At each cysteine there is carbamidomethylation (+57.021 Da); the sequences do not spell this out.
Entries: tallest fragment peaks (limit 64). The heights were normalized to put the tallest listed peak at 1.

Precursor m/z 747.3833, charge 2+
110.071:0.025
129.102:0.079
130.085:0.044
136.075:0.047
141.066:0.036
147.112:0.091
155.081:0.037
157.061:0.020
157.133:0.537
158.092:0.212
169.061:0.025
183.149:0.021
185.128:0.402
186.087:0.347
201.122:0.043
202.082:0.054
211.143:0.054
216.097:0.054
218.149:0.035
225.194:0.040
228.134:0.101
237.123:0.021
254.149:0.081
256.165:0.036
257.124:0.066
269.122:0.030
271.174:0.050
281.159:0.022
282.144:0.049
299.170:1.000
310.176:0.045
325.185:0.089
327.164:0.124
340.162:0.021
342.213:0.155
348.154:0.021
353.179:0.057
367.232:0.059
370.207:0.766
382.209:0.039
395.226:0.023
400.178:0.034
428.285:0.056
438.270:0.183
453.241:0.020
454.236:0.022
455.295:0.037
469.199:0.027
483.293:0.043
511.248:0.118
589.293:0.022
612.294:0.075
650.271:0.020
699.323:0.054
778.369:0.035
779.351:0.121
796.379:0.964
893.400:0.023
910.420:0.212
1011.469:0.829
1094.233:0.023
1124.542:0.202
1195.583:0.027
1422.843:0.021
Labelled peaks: 147.11 -> y1, 310.18 -> y2, 511.25 -> y4, 612.29 -> y5, 699.32 -> y6, 796.38 -> y7, 910.42 -> y8, 1011.47 -> y9, 1124.54 -> y10, 1195.58 -> y11, 185.13 -> b2, 299.17 -> b3, 370.21 -> b4, 483.29 -> b5, 129.10 -> y1-H2O, 130.09 -> y1-NH3, 778.37 -> y7-H2O, 779.35 -> y7-NH3, 893.40 -> y8-NH3, 589.29 -> y11-H2O^2, 281.16 -> b3-H2O, 282.14 -> b3-NH3, 353.18 -> b4-NH3, 157.13 -> a2, 271.17 -> a3, 342.21 -> a4, 455.30 -> a5, 158.09 -> int(NA-CO), 186.09 -> int(NA), 202.08 -> int(NS), 216.10 -> int(TN), 228.13 -> int(LN), 400.18 -> int(TNPS), 650.27 -> int(PSTNSY), 136.08 -> immonium Y
Potential peptides:
1) ALNAITNPSTNSYK, firm, 99%
Cleavages seen: 11 of 13; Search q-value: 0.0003; Order not shown by the fragments: A1-L2, N11-S12

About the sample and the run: For digestion, trypsin was used. Recorded on Q Exactive. The peak lists were processed by MaxQuant, which moves fragments of known charge to their 1+ m/z.